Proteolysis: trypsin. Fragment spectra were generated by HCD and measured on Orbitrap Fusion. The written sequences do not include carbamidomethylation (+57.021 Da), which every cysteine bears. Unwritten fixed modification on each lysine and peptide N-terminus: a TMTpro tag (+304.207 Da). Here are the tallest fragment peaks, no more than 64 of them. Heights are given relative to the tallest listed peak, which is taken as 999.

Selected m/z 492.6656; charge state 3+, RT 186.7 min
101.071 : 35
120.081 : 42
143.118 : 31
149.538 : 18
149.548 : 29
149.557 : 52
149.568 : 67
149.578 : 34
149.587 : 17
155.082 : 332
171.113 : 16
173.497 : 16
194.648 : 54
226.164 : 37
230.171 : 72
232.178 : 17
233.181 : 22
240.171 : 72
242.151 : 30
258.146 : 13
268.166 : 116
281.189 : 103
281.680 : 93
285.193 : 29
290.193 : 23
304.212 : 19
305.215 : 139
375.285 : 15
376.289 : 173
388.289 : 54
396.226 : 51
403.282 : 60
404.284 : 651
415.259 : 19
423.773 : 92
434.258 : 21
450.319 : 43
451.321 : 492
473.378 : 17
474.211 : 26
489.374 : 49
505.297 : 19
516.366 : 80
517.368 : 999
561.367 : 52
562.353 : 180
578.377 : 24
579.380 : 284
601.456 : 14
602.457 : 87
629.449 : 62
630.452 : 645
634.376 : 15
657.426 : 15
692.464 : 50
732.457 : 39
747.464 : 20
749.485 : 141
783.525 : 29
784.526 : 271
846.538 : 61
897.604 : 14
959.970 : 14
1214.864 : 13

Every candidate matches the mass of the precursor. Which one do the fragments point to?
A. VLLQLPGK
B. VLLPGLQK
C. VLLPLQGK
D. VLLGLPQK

B = VLLPGLQK.

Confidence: 0.99
Identified fragments: 101.071 is imm(Q); 143.118 is internal GL-CO; 155.082 is internal PG; 171.113 is internal GL; 226.164 is y1(2+); 242.151 is internal LQ; 268.166 is internal LPG; 281.680 is y2-NH3(2+); 290.193 is y2(2+); 305.215 is whole tag; 376.289 is a1; 396.226 is internal PGLQ; 404.284 is b1; 415.259 is y5-NH3(2+); 423.773 is y5(2+); 451.321 is y1; 489.374 is a2; 517.368 is b2; 561.367 is y2-H2O; 562.353 is y2-NH3; 579.380 is y2; 602.457 is a3; 630.452 is b3; 692.464 is y3; 732.457 is y4-NH3; 749.485 is y4; 784.526 is b5; 846.538 is y5; 897.604 is b6